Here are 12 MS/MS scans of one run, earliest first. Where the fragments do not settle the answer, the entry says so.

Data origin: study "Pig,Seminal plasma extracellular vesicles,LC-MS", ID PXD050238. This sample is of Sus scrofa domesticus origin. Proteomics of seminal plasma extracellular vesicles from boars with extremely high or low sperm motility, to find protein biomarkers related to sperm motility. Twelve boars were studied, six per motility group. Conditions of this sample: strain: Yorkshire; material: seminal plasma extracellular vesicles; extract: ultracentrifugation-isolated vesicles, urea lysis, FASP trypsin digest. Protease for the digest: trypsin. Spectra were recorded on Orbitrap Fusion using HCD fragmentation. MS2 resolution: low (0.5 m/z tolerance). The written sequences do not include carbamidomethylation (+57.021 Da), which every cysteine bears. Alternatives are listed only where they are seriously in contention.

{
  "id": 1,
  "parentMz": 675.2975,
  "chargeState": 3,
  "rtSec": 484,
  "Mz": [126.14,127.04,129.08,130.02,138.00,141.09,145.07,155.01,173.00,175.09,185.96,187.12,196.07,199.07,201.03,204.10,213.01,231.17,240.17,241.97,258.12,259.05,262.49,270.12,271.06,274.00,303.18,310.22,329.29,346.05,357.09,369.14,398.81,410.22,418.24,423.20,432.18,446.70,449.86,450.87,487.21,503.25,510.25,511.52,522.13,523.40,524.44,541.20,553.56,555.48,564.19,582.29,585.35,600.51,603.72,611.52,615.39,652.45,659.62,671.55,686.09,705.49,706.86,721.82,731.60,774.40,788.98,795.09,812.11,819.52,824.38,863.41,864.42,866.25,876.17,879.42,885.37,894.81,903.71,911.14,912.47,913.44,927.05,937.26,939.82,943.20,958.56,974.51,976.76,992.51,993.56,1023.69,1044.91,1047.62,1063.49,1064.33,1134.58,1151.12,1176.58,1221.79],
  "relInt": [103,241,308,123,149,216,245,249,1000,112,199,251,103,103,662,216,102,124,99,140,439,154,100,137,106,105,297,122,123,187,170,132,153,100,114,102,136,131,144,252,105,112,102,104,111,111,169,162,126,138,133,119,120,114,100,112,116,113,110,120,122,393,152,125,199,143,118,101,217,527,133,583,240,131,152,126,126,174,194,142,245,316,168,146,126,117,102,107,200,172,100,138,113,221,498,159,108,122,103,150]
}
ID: AEGEASEESAAEGTGETN[Deamidated]KR
How sure: 0.98
Assigned peaks: 173.00: a2, 201.03: b2, 863.41: y8, 819.52: y16^2, 1063.49: y10, 258.12: b3, 705.49: y6, 303.18: y2, 912.47: y18^2, 864.42: y8 M+1, 992.51: y9, 1064.33: y10 M+1, 369.14: b4-H2O, 418.24: y3, 175.09: y1, 611.52: y12^2, 1134.58: y11, 993.56: y9 M+1

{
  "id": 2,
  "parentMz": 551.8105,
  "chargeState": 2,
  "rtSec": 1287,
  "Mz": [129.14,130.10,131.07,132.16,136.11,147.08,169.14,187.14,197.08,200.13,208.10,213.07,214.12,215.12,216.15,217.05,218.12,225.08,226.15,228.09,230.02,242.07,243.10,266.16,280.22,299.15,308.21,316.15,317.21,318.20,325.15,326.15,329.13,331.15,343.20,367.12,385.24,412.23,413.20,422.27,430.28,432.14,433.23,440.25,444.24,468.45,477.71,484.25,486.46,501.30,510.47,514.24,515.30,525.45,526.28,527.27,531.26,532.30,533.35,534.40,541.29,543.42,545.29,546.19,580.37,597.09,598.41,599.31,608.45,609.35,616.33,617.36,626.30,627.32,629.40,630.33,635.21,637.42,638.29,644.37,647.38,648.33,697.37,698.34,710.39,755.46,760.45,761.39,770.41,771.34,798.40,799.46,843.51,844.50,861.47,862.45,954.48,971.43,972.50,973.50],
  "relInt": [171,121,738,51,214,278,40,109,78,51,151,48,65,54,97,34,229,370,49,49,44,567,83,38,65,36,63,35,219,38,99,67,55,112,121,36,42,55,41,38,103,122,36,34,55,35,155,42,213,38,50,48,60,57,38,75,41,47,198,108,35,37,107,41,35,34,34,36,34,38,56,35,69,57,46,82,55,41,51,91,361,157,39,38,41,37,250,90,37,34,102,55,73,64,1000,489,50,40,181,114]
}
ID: LQTLNTN[Deamidated]VAK
How sure: 0.85
Other possibilities: LQTLN[Deamidated]TNVAK, 0.10
Assigned peaks for the leading candidate: 861.47: y8, 242.07: b2, 862.45: y8 M+1, 225.08: b2-NH3, 647.38: y6, 147.08: y1, 760.45: y7, 218.12: y2, 317.21: y3, 533.35: y5, 972.50: y9-NH3, 129.14: y1-H2O, 648.33: y6 M+1, 432.14: y4, 343.20: b3, 973.50: y9-NH3 M+1, 325.15: b3-H2O, 761.39: y7 M+1, 630.33: y6-NH3, 843.51: y8-H2O, 214.12: a2, 515.30: y5-H2O, 200.13: y2-H2O, 629.40: y6-H2O, 433.23: y4 M+1

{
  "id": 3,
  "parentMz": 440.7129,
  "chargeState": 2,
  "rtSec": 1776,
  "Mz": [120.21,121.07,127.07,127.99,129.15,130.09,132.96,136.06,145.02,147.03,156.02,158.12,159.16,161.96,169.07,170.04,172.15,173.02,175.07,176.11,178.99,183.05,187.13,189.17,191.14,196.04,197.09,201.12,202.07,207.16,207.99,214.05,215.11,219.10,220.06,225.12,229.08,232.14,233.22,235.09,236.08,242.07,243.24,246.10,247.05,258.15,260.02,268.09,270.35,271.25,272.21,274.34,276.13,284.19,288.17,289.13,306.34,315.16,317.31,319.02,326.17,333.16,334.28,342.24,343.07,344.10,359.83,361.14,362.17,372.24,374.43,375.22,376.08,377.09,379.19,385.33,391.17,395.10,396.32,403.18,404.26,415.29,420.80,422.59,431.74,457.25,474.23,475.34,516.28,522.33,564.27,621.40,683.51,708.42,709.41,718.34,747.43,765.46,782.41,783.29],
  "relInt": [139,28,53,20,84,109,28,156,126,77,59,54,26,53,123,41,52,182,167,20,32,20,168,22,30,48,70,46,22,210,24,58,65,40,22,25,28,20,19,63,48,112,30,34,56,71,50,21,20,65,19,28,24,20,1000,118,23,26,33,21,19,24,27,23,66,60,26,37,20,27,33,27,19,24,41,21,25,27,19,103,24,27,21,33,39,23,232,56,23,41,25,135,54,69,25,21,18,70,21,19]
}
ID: N[Deamidated]GSFAN[Deamidated]LR
How sure: 0.98
Assigned peaks: 288.17: y2, 474.23: y4, 173.02: b2, 175.07: y1, 120.21: Imm-F, 621.40: y5, 145.02: a2, 242.07: b3-H2O, 403.18: y3, 765.46: y7, 708.42: y6, 156.02: b2-NH3, 475.34: y4 M+1, 260.02: b3, 709.41: y6 M+1, 404.26: y3 M+1, 457.25: y4-NH3

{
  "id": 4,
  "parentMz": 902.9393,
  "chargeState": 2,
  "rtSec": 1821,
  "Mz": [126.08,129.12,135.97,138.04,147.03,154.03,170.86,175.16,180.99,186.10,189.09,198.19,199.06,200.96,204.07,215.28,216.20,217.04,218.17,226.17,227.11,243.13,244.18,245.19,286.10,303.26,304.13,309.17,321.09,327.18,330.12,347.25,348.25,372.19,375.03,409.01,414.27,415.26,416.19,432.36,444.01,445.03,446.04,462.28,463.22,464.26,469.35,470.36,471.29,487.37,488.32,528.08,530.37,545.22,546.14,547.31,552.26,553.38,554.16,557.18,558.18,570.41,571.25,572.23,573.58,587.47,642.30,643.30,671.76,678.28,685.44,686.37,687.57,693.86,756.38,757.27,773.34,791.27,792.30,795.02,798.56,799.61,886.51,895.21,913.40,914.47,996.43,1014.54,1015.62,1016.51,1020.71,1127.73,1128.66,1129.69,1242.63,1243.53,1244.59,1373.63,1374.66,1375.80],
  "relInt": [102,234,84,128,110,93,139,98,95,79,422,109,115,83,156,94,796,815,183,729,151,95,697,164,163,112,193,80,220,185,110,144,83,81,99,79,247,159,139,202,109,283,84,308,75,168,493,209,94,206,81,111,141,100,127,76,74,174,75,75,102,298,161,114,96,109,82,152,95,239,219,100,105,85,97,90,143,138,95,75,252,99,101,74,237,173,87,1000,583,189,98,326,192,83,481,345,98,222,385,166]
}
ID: SESQMDITDIN[Deamidated]TPKPK
How sure: 0.98
Assigned peaks: 1014.54: y9, 217.04: b2, 226.17: y2-H2O, 244.18: y2, 1015.62: y9 M+1, 469.35: y4, 1242.63: y11, 189.09: a2, 1243.53: y11 M+1, 1127.73: y10, 570.41: y5, 798.56: y7, 414.27: b4-H2O, 678.28: b6, 913.40: y8, 129.12: y1-H2O, 1373.63: y12, 685.44: y6, 470.36: y4 M+1, 304.13: b3, 1128.66: y10 M+1, 553.38: y5-NH3, 914.47: y8 M+1, 286.10: b3-H2O, 773.34: b7-H2O, 791.27: b7, 546.14: b5-NH3, 199.06: b2-H2O, 147.03: y1, 687.57: y12^2, 686.37: y6 M+1, 545.22: b5-H2O, 799.61: y7 M+1, 372.19: y3, 795.02: y14^2, 552.26: y5-H2O

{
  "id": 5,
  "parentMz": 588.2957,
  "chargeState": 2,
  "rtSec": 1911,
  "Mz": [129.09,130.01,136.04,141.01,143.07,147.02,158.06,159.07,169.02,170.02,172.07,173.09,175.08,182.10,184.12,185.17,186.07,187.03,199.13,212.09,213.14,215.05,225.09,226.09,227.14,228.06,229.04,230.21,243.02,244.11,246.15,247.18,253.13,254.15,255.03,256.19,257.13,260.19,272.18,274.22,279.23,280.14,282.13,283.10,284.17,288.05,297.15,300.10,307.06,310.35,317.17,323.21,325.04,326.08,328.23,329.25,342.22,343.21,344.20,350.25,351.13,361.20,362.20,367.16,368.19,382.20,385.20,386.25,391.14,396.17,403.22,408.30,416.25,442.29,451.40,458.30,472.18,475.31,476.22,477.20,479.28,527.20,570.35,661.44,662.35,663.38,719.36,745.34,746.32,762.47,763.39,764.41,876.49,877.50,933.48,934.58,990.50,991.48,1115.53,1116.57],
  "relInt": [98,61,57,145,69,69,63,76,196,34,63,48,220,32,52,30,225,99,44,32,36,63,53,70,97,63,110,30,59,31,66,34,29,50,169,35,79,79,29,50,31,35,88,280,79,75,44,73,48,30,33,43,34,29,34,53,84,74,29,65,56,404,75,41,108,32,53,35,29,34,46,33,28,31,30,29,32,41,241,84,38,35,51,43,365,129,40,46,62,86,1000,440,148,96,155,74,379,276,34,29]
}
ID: ANGGITWN[Deamidated]SVR
How sure: 0.99
Assigned peaks: 763.39: y6, 764.41: y6 M+1, 361.20: y3, 990.50: y9, 662.35: y5, 283.10: b4-NH3, 991.48: y9 M+1, 476.22: y4, 186.07: b2, 175.08: y1, 169.02: b2-NH3, 933.48: y8, 876.49: y7, 663.38: y5 M+1, 877.50: y7 M+1, 282.13: b4-H2O, 477.20: y4 M+1, 257.13: y2-NH3, 159.07: Imm-W, 362.20: y3 M+1, 934.58: y8 M+1, 300.10: b4, 226.09: b3-NH3, 215.05: a3, 746.32: y6-NH3, 243.02: b3, 385.20: a5, 225.09: b3-H2O, 274.22: y2, 745.34: y6-H2O, 396.17: b5-NH3, 272.18: a4

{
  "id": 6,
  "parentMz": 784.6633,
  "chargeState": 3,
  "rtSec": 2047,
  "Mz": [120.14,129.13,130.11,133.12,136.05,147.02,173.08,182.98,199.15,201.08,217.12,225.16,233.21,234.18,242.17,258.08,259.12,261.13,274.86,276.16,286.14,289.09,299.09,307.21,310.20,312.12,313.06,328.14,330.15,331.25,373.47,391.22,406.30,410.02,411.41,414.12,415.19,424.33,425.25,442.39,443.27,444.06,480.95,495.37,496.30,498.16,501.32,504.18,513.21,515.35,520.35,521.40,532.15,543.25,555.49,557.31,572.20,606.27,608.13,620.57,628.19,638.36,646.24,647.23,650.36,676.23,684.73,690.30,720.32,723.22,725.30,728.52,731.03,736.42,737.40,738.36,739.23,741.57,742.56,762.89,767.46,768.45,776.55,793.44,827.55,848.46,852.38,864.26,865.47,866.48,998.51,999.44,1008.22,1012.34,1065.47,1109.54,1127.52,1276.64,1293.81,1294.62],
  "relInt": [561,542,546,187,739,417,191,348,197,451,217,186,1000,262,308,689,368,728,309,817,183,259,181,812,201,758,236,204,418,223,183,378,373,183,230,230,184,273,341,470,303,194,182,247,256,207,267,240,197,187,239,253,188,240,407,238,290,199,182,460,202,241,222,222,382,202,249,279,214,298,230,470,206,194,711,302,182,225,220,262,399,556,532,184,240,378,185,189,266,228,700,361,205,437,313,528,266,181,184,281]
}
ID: FIYGGCQGNNNN[Deamidated]FQSEN[Deamidated]VCK
How sure: 0.55
Other possibilities: FIYGGCQGN[Deamidated]NNNFQSEN[Deamidated]VCK, 0.15; FIYGGCQGNN[Deamidated]NNFQSEN[Deamidated]VCK, 0.15; FIYGGCQGNNN[Deamidated]NFQSEN[Deamidated]VCK, 0.05
Assigned peaks for the leading candidate: 233.21: a2, 307.21: y2, 136.05: Imm-Y, 261.13: b2, 737.40: y6, 120.14: Imm-F, 129.13: y1-H2O, 1012.34: y8, 147.02: y1, 650.36: y5, 406.30: y3, 738.36: y6 M+1, 424.33: b3, 865.47: y7, 1127.52: y9, 289.09: y2-H2O, 521.40: y4, 504.18: y4-NH3, 520.35: b5-H2O, 720.32: y6-NH3

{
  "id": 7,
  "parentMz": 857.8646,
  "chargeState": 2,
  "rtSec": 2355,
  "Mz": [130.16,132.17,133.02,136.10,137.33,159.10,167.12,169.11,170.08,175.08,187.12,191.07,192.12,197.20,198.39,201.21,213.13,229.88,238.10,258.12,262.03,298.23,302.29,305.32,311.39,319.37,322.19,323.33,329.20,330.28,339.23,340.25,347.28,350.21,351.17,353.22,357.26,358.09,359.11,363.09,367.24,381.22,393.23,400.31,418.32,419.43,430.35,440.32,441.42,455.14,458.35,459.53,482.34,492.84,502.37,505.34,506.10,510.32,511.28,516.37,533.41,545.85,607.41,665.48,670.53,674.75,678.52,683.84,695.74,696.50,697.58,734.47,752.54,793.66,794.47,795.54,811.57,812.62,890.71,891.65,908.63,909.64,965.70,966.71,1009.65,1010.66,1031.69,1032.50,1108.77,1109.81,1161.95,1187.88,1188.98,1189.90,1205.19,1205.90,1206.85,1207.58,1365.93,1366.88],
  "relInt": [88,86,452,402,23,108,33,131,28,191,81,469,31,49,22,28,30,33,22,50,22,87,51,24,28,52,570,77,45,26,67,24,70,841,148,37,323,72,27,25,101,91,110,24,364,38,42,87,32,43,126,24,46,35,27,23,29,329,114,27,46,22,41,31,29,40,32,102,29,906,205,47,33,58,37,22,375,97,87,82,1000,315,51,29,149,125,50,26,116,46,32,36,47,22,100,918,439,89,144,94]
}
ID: YWCPVTPN[Deamidated]YDQDR
How sure: 0.98
Assigned peaks: 908.63: y7, 1205.90: y10, 696.50: y5, 350.21: b2, 322.19: a2, 1206.85: y10 M+1, 811.57: y6, 418.32: y3, 510.32: b3, 909.64: y7 M+1, 697.58: y5 M+1, 175.08: y1, 1009.65: y8, 351.17: b2 M+1, 1365.93: y11, 1108.77: y9, 511.28: b3 M+1, 159.10: Imm-W, 812.62: y6 M+1, 1366.88: y11 M+1, 890.71: y7-H2O, 793.66: y6-H2O, 482.34: a3, 1109.81: y9 M+1, 533.41: y4, 607.41: b4, 419.43: y3 M+1, 1187.88: y10-H2O, 516.37: y4-NH3, 400.31: y3-H2O

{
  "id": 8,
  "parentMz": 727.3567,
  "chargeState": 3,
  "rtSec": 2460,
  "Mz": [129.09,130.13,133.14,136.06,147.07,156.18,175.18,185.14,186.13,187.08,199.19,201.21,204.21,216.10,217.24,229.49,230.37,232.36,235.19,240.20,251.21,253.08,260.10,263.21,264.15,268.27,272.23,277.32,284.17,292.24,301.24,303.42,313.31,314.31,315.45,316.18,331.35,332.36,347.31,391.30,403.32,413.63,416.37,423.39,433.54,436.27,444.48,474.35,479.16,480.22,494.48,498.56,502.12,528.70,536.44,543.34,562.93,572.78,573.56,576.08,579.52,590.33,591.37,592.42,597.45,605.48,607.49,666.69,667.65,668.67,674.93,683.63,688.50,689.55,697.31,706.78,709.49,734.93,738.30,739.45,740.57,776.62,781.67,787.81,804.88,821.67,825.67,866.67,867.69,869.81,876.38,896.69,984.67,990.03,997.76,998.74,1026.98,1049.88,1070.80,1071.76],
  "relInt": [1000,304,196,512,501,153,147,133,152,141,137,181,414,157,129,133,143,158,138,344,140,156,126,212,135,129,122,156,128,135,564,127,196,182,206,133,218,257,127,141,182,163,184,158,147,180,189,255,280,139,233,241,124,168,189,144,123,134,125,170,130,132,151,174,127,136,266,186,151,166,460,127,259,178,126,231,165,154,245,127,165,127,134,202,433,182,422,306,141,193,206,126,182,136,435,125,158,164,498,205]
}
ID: KSDIYVCMISSAHN[Deamidated]VAAQGK
How sure: 0.98
Assigned peaks: 136.06: Imm-Y, 147.07: y1, 1070.80: y11, 997.76: b8, 825.67: y8, 204.21: y2, 866.67: b7, 607.49: b5, 688.50: y7, 332.36: y3, 474.35: y5, 738.30: y14^2 or b13-H2O^2, 331.35: b3, 1071.76: y11 M+1, 787.81: y15^2, 313.31: b3-H2O, 444.48: b4, 403.32: y4, 592.42: y12^2, 867.69: b7 M+1, 303.42: a3, 896.69: y9, 998.74: b8 M+1

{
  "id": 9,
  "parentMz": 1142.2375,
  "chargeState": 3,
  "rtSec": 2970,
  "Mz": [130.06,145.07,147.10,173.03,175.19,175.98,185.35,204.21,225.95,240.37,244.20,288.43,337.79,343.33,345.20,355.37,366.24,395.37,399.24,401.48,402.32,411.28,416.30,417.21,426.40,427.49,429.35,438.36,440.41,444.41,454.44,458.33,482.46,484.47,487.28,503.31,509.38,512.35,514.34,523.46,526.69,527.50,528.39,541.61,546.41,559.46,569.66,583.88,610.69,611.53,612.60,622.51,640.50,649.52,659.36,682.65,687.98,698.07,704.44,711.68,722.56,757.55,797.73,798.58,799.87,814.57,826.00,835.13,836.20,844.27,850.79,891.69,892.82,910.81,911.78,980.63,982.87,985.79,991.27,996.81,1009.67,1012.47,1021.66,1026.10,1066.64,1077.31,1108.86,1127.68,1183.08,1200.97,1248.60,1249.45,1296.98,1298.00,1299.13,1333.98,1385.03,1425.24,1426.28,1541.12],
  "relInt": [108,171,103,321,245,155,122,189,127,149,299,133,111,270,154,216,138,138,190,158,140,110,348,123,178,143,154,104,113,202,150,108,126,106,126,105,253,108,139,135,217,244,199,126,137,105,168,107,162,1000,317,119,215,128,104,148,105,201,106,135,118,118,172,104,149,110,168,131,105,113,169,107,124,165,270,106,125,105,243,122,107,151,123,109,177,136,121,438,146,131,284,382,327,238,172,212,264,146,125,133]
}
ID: TADGVTLTGINQTGDQALQN[Deamidated]KPSSDLSVPGN[Deamidated]PAR
How sure: 0.80
Other possibilities: TADGVTLTGINQTGDQALQ[Deamidated]NKPSSDLSVPGN[Deamidated]PAR, 0.10; TADGVTLTGINQTGDQALQ[Deamidated]N[Deamidated]KPSSDLSVPGNPAR, 0.05
Assigned peaks for the leading candidate: 1127.68: y22^2, 416.30: a5, 343.33: y3, 911.78: y9, 175.19: y1, 527.50: b6-H2O, 991.27: y19^2, 1333.98: y26^2, 444.41: b5, 426.40: b5-H2O, 345.20: b4, 1077.31: y21^2, 711.68: y7, 288.43: b3, 1541.12: y30^2 or y15, 440.41: y4-H2O, 458.33: y4, 1009.67: y10-NH3, 891.69: y17^2

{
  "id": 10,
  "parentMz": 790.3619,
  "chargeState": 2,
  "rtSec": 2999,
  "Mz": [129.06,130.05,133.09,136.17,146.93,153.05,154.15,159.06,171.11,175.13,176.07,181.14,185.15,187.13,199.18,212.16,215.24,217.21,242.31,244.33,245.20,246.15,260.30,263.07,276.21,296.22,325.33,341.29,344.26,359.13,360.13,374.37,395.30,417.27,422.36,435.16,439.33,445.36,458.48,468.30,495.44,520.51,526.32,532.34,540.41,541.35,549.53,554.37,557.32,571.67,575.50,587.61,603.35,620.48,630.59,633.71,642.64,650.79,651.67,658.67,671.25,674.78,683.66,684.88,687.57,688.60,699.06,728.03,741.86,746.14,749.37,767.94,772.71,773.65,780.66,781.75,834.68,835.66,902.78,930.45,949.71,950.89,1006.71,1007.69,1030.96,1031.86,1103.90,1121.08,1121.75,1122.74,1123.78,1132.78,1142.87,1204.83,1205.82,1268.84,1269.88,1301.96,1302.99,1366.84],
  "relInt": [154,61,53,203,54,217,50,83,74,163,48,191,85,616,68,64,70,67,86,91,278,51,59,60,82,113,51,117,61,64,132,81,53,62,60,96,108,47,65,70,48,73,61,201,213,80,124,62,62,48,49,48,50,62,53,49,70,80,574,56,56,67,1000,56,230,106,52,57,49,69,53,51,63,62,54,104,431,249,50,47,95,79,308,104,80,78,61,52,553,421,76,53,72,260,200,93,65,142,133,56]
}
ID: TIPM[Oxidation]DGN[Deamidated]FFTYTR
How sure: 0.98
Assigned peaks: 683.66: y11^2, 187.13: a2, 1121.75: y9, 834.68: y6, 1122.74: y9 M+1, 1006.71: y8, 835.66: y6 M+1, 687.57: y5, 540.41: y4, 136.17: Imm-Y, 175.13: y1, 439.33: y3, 688.60: y5 M+1, 1007.69: y8 M+1, 781.75: precursor-H2O^2, 949.71: y7, 1268.84: y10, 276.21: y2, 541.35: y4 M+1, 215.24: b2, 1269.88: y10 M+1, 422.36: y3-NH3

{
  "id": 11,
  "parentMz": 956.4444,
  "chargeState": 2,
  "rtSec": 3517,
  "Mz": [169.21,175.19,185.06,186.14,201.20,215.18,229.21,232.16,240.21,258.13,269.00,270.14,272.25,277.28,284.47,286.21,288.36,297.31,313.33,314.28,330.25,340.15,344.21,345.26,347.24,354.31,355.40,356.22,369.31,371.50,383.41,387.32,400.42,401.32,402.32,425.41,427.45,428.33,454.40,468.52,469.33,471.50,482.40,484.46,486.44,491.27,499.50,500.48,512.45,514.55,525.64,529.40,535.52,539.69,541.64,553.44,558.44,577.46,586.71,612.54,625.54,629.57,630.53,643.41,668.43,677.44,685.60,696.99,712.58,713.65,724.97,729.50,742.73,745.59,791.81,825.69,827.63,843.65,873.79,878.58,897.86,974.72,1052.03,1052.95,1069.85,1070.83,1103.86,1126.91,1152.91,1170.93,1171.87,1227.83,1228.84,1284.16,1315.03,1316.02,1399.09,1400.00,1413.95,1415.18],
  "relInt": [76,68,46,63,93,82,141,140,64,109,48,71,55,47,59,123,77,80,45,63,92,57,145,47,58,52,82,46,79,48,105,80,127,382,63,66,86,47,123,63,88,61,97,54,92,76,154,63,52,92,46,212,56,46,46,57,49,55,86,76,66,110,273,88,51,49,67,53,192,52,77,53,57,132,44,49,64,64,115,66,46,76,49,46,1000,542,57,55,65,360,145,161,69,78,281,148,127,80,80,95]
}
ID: N[Deamidated]GINVVSGPVFDSDYDGR
How sure: 0.90
Assigned peaks: 1170.93: y10, 1315.03: y12, 712.58: y6, 1227.83: y11, 499.50: b5, 1316.02: y12 M+1, 1171.87: y10 M+1, 232.16: y2, 400.42: b4, 286.21: b3, 383.41: b4-NH3, 482.40: b5-NH3, 330.25: y3-NH3, 1413.95: y13, 974.72: y8, 1228.84: y11 M+1, 175.19: y1, 685.60: b7, 625.54: y5, 827.63: y7, 500.48: b5 M+1, 471.50: a5, 347.24: y3, 742.73: b8, 713.65: y6 M+1, 668.43: b7-NH3

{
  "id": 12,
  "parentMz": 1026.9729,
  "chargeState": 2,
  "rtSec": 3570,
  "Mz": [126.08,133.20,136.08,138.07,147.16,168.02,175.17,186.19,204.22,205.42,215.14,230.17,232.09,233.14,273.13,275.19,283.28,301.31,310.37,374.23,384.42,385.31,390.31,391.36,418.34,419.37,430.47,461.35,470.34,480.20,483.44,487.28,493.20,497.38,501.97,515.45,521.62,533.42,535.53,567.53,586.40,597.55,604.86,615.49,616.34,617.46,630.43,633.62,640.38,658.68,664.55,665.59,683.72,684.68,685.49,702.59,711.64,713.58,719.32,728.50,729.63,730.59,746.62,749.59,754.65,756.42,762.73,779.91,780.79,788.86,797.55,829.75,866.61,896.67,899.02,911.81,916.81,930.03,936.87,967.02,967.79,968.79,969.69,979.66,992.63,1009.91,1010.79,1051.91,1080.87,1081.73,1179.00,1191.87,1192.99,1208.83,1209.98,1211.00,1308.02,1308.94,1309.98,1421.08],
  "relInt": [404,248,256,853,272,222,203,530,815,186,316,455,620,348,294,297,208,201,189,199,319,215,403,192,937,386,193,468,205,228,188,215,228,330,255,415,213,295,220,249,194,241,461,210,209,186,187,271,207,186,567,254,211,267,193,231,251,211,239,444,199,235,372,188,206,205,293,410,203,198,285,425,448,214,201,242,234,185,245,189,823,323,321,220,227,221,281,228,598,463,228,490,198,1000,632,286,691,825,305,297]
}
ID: ACNDATLVQITSN[Deamidated]MDSVGR
How sure: 0.95
Assigned peaks: 1208.83: y11, 418.34: y4, 967.79: y9, 204.22: a2, 1308.02: y12, 1209.98: y11 M+1, 232.09: b2 or y2, 1080.87: y10, 664.55: y6, 461.35: b4, 1081.73: y10 M+1, 604.86: y11^2, 866.61: y8, 728.50: b7-H2O, 515.45: b5-NH3 or y5-H2O, 746.62: b7, 968.79: y9 M+1, 1421.08: y13, 533.42: y5, 633.62: b6, 665.59: y6 M+1, 911.81: y17^2, 615.49: b6-H2O, 175.17: y1